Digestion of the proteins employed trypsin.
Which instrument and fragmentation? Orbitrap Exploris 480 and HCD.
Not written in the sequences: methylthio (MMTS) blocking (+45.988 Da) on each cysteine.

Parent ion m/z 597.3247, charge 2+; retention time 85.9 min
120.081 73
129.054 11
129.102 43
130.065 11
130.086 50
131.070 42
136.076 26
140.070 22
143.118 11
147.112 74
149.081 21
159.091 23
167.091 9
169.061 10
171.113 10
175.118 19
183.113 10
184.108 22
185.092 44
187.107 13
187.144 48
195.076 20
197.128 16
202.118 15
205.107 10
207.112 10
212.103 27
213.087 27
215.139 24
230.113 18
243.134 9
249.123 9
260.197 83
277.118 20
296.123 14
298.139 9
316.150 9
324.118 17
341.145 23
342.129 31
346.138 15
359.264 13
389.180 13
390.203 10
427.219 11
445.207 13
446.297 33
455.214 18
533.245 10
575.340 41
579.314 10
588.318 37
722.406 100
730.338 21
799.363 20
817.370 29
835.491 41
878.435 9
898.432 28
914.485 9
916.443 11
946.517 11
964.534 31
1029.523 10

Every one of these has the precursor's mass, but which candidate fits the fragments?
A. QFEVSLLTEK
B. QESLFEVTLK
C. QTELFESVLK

Result: C, QTELFESVLK.

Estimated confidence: 0.99
Assignments: {"immonium F": 120.081, "y1-H2O": 129.102, "y1-NH3": 130.086, "y1": 147.112, "internal-SV": 187.107, "a2": 202.118, "b2-H2O": 212.103, "b2-NH3": 213.087, "internal-EL-CO": 215.139, "b2": 230.113, "internal-EL": 243.134, "internal-FE-CO": 249.123, "y2": 260.197, "internal-FE": 277.118, "internal-ESV-H2O": 298.139, "internal-ESV": 316.150, "b3-H2O": 341.145, "b3-NH3": 342.129, "y3": 359.264, "internal-ELF": 390.203, "y4": 446.297, "b4-NH3": 455.214, "y5": 575.340, "precursor-H2O++": 588.318, "y6": 722.406, "b6-H2O": 730.338, "b7-H2O": 817.370, "y7": 835.491, "b8-H2O": 916.443, "y8-H2O": 946.517, "y8": 964.534, "b9-H2O": 1029.523}